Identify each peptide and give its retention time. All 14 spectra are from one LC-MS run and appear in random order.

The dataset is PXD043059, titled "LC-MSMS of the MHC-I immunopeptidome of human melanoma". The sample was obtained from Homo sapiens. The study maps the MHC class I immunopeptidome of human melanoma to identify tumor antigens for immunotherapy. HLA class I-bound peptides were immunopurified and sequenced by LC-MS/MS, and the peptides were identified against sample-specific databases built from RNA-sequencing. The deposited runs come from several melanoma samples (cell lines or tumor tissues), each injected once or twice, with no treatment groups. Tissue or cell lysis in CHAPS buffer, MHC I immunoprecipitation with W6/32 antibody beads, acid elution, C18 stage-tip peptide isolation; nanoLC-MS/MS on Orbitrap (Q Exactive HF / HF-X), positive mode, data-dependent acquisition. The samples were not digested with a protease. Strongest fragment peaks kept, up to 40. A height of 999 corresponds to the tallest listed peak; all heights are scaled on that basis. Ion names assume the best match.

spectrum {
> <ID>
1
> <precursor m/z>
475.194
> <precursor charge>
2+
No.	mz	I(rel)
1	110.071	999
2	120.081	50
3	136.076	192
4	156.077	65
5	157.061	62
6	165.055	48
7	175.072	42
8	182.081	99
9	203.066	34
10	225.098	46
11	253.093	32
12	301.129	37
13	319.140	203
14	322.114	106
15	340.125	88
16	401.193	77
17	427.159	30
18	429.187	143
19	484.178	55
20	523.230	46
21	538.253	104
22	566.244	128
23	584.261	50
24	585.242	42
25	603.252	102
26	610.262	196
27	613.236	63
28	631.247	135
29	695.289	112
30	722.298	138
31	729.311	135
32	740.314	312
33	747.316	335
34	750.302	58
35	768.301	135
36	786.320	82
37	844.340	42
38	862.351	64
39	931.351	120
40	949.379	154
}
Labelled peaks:
ion	m/z
y1	182.08
y2	319.14
y4	523.23
y5	610.26
y6	747.32
y7	862.35
b2	203.07
b3	340.13
b4	427.16
b5	484.18
b6	631.25
b7	768.30
y2-H2O	301.13
y6-H2O	729.31
y7-H2O	844.34
b3-H2O	322.11
b6-H2O	613.24
b7-H2O	750.30
a2	175.07
a6	603.25
a7	740.31
prec	949.38
int. HS	225.10
int. DH	253.09
int. HSGF	429.19
imm(H)	110.07
imm(F)	120.08
imm(Y)	136.08
Peptide matches:
1) SDHSGFHY (confidence 99%)
Recorded at 39.4 min

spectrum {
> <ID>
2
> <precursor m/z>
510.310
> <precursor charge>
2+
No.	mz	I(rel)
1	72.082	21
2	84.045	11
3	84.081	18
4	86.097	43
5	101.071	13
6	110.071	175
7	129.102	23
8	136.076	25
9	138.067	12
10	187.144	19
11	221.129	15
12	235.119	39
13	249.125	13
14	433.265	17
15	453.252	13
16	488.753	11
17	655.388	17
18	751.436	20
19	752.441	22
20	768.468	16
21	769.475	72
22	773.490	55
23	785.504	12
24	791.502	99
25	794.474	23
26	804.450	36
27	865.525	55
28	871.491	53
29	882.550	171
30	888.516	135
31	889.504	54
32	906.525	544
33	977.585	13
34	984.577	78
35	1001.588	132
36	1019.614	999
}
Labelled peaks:
ion	m/z
y6	785.50
y7	882.55
b2	235.12
b6	773.49
b7	888.52
y5-NH3	655.39
y6-NH3	768.47
y7-NH3	865.53
y7-NH3++	433.27
b7-NH3	871.49
prec	1019.61
imm(L/I)	86.10
imm(H)	110.07
Peptide matches:
1) HPILRRDL (confidence 99%)
Recorded at 37.3 min

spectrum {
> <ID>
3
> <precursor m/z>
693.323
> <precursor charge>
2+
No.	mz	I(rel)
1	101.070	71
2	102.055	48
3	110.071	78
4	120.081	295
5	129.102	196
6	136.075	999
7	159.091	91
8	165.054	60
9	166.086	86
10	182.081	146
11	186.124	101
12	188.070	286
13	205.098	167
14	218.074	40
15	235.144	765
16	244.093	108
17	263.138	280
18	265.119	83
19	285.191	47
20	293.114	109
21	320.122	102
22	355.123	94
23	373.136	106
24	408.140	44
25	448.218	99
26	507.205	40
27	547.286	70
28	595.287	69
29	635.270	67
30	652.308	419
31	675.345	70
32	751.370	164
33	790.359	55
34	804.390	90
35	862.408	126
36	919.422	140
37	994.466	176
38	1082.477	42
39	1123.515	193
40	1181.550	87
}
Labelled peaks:
ion	m/z
y1	205.10
y2	320.12
y4	595.29
y5	652.31
y6	751.37
y8	994.47
y9	1123.52
b2	263.14
b4	507.21
b5	635.27
b10	1181.55
y7-NH3	862.41
a2	235.14
int. GK	186.12
int. DQ	244.09
int. YE-CO	265.12
int. VGK	285.19
int. YE	293.11
int. EDQ-H2O	355.12
int. EDQ	373.14
int. YED	408.14
int. GKFD	448.22
imm(Q)	101.07
imm(E)	102.06
imm(F)	120.08
imm(Y)	136.08
imm(W)	159.09
Peptide matches:
1) VYEDQVGKFDW (confidence 99%)
Recorded at 80.1 min

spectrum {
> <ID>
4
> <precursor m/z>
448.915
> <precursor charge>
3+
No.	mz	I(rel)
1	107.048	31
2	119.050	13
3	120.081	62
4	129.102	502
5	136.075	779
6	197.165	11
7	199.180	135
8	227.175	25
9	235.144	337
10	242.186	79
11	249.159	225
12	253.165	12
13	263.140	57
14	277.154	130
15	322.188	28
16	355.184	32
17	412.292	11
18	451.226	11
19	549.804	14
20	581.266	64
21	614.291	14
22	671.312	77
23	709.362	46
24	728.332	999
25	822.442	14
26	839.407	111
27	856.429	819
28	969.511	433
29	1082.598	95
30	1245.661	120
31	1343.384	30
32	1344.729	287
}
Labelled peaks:
ion	m/z
y2	322.19
y3	451.23
y4	614.29
y5	671.31
y6	728.33
y7	856.43
y8	969.51
y9	1082.60
y10	1245.66
b2	263.14
y7-NH3	839.41
a2	235.14
prec	1344.73
int. IL-CO	199.18
int. IL	227.18
int. LK	242.19
int. YI-CO	249.16
int. YI	277.15
int. ILKG	412.29
imm(F)	120.08
imm(Y)	136.08
Peptide matches:
1) VYILKGGYERF (confidence 99%)
Recorded at 67.8 min

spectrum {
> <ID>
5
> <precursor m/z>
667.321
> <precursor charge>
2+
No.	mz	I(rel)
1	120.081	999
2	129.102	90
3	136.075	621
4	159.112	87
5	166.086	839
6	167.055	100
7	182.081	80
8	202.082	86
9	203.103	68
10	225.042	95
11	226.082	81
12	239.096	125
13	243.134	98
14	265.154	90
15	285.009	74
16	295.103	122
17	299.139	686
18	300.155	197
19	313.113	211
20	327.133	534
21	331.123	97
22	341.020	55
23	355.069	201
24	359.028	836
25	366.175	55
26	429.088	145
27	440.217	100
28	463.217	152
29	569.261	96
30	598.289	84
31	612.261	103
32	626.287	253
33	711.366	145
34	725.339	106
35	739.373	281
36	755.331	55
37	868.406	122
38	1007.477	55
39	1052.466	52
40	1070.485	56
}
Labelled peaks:
ion	m/z
y1	166.09
y2	265.15
b2	327.13
b3	440.22
b4	569.26
b5	626.29
b7	868.41
a2	299.14
a5	598.29
int. NS	202.08
int. IE	243.13
int. IEG	300.16
int. ENS-H2O	313.11
int. ENS	331.12
int. YIEG	463.22
imm(F)	120.08
imm(Y)	136.08
Peptide matches:
1) YYIEGIENSVF (confidence 99%)
Recorded at 98.6 min

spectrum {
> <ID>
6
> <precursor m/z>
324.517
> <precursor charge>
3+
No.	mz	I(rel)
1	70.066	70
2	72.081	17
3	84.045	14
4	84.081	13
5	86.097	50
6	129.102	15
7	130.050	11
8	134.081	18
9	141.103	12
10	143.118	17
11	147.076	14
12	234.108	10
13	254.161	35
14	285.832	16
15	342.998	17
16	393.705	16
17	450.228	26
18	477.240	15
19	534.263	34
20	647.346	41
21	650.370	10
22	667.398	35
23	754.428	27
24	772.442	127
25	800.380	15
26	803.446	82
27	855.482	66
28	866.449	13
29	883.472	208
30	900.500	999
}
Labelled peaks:
ion	m/z
y1	147.08
y2	234.11
y4	477.24
y5	534.26
y6	647.35
y7	803.45
y8	900.50
y1-NH3	130.05
y8-NH3	883.47
a2	141.10
int. PR	254.16
int. PRLGSR	667.40
imm(P)	70.07
imm(Q-NH3)	84.05
imm(L/I)	86.10
Peptide matches:
1) APRLGSRSQ (confidence 99%)
Recorded at 20.5 min

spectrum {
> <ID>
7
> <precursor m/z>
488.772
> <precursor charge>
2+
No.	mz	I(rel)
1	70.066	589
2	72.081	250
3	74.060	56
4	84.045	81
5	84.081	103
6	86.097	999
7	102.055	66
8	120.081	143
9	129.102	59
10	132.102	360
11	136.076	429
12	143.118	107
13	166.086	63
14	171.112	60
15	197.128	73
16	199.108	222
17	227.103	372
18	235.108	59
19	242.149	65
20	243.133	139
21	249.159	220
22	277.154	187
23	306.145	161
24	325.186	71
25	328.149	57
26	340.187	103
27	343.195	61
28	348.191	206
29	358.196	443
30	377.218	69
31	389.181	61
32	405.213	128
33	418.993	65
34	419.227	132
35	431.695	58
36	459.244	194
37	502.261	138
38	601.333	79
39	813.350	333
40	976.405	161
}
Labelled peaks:
ion	m/z
y1	132.10
y3	358.20
y4	459.24
b2	277.15
b3	348.19
b4	419.23
y2-H2O	243.13
y3-H2O	340.19
b6-H2O	601.33
a2	249.16
int. AV-CO	143.12
int. AV	171.11
int. TP	199.11
int. PE	227.10
int. YA	235.11
int. AAV	242.15
int. YAA	306.15
int. TPE	328.15
int. AAVT	343.20
int. YAAV	405.21
imm(P)	70.07
imm(V)	72.08
imm(T)	74.06
imm(E-H2O)	84.05
imm(L/I)	86.10
imm(E)	102.06
imm(Y)	136.08
Peptide matches:
1) IYAAVTPEL (confidence 99%)
Recorded at 85.2 min

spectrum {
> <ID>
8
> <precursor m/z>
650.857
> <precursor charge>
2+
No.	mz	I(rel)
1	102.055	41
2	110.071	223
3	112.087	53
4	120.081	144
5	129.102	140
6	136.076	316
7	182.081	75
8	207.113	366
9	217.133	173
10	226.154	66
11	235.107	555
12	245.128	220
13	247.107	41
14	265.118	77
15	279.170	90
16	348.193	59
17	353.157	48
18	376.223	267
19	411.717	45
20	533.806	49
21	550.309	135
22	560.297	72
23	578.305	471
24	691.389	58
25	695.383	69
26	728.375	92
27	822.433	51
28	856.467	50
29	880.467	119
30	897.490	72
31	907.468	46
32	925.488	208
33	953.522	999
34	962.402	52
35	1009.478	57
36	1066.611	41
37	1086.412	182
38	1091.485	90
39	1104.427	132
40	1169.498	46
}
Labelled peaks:
ion	m/z
y2	279.17
y3	376.22
y6	728.38
y7	856.47
y8	953.52
y9	1066.61
y9++	533.81
b2	235.11
b3	348.19
b8	925.49
a2	207.11
a8	897.49
int. PF-CO	217.13
int. PK	226.15
int. PF	245.13
int. NTH	353.16
int. PKNTH	578.31
imm(H)	110.07
imm(F)	120.08
imm(Y)	136.08
Peptide matches:
1) AYLPKNTHPFL (confidence 99%)
Recorded at 66.9 min

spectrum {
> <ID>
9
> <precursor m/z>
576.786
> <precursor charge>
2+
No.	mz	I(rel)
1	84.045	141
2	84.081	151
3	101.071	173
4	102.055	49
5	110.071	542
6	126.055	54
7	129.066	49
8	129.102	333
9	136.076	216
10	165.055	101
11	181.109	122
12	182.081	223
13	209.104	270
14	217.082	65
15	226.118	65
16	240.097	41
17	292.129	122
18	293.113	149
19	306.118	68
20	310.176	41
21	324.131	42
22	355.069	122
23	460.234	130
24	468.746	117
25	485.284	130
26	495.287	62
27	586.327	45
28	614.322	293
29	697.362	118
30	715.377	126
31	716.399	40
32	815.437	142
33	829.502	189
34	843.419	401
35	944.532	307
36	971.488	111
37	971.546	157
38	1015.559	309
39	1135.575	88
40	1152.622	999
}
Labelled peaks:
ion	m/z
y1	182.08
b4	485.28
b5	614.32
b6	715.38
b7	843.42
b8	971.49
y2-H2O	292.13
y2-NH3	293.11
b6-H2O	697.36
a5	586.33
a7	815.44
imm(E-H2O)	84.05
imm(Q)	101.07
imm(E)	102.06
imm(Y)	136.08
Peptide matches:
1) RLSQETQQY (confidence 99%)
Another precursor seems to contribute: HADLHRLKY (2+, m/z 576.82): b2 209.10, y2 310.18, b3 324.13, y6 829.50, y7 944.53, b8 971.55, y8 1015.56
Recorded at 33.4 min

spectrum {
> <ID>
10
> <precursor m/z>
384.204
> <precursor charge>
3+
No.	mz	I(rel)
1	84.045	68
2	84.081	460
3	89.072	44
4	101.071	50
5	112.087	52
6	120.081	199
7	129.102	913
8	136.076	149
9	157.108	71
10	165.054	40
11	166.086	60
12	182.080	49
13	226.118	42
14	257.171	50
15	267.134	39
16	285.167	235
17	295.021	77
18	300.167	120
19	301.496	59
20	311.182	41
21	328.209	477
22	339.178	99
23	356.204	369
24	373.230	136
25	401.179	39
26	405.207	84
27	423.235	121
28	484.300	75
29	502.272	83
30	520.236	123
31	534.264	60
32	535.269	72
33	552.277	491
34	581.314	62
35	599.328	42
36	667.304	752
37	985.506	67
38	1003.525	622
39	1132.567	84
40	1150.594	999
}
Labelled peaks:
ion	m/z
y1	166.09
y2	267.13
y3	423.24
y4	552.28
y5	667.30
b2	285.17
b3	356.20
b4	484.30
b5	599.33
b5++	300.17
y4-H2O	534.26
b3-NH3	339.18
b5-H2O	581.31
a2	257.17
a3	328.21
prec	1150.59
int. DER	401.18
imm(E-H2O)	84.05
imm(K-NH3)	84.08
imm(Q)	101.07
imm(R-NH3)	112.09
imm(F)	120.08
Peptide matches:
1) RQAKDERTF (confidence 99%)
Recorded at 19.0 min

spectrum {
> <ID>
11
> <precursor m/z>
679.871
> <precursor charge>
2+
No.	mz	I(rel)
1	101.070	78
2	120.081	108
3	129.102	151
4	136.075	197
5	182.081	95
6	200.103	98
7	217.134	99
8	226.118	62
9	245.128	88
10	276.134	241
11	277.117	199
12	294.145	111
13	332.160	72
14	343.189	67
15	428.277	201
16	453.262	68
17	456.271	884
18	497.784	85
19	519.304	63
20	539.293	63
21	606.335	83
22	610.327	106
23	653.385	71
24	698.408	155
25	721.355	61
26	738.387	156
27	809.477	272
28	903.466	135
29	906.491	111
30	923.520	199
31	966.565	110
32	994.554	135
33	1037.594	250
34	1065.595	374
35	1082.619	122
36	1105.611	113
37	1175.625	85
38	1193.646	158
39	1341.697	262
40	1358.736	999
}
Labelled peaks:
ion	m/z
y2	294.15
y8	903.47
b2	343.19
b3	456.27
b6	809.48
b7	923.52
b8	994.55
b8++	497.78
b9	1065.60
b10	1193.65
y2-H2O	276.13
y2-NH3	277.12
b7-NH3	906.49
b7-H2O++	453.26
a3	428.28
a8	966.57
a9	1037.59
prec	1358.74
int. AQ	200.10
int. PQ	226.12
int. PQKNA	539.29
int. PQKNAA	610.33
imm(Q)	101.07
imm(F)	120.08
Peptide matches:
1) RWLPQKNAAQF (confidence 99%)
Recorded at 57.3 min

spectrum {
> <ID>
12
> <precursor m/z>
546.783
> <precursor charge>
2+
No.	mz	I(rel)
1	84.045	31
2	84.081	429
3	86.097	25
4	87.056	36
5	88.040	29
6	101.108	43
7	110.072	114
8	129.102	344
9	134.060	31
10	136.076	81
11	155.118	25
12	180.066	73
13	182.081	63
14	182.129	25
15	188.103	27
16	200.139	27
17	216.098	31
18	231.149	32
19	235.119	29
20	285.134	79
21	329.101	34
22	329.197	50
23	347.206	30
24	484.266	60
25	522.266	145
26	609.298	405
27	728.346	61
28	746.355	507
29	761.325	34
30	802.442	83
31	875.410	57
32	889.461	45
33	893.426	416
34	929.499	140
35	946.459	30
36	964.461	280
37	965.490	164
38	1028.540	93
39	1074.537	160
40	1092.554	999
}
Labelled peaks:
ion	m/z
y1	182.08
y4	522.27
y5	609.30
y6	746.36
y7	893.43
y8	964.46
b2	200.14
b3	347.21
b4	484.27
y6-H2O	728.35
y7-H2O	875.41
y8-H2O	946.46
b2-H2O	182.13
b3-H2O	329.20
a1	101.11
prec	1092.55
int. FH	285.13
imm(K-NH3)	84.08
imm(H)	110.07
imm(Y)	136.08
Peptide matches:
1) KAFHSPRSY (confidence 99%)
Recorded at 25.8 min

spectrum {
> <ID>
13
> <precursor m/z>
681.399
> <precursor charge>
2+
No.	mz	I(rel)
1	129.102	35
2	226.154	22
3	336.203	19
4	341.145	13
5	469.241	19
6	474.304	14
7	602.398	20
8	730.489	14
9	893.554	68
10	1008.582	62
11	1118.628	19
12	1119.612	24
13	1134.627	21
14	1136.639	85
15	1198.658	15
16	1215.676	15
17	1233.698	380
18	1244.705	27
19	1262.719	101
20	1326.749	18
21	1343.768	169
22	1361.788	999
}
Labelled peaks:
ion	m/z
y4	474.30
y5	602.40
y6	730.49
y7	893.55
y8	1008.58
y9	1136.64
y10	1233.70
b2	226.15
b4	469.24
b10	1244.71
y9-H2O	1118.63
y9-NH3	1119.61
y10-H2O	1215.68
b3-H2O	336.20
prec	1361.79
int. PQD	341.15
Peptide matches:
1) KPQDYKKRLSV (confidence 99%)
Recorded at 32.5 min

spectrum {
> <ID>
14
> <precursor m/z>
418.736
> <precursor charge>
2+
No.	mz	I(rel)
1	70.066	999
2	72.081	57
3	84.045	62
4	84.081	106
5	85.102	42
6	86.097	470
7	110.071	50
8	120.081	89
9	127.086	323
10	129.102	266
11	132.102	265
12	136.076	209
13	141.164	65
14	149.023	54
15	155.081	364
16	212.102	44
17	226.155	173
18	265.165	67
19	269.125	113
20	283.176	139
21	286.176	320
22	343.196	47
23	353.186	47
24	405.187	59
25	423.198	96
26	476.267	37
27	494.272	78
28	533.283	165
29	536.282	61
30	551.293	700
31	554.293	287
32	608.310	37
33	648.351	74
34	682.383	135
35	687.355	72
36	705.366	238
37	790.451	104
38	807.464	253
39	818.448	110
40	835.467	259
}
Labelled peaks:
ion	m/z
y1	132.10
y3	286.18
y4	343.20
y7	554.29
y8	682.38
b2	155.08
b3	283.18
b6	494.27
b7	551.29
b8	648.35
b9	705.37
b9++	353.19
b3-H2O	265.17
b7-H2O	533.28
b9-H2O	687.36
a2	127.09
int. PGG	212.10
int. PK	226.16
int. PGGG	269.13
int. PGGGPG	423.20
imm(P)	70.07
imm(K-NH3)	84.08
imm(L/I)	86.10
Peptide matches:
1) GPKPGGGPGL (confidence 99%)
Recorded at 38.0 min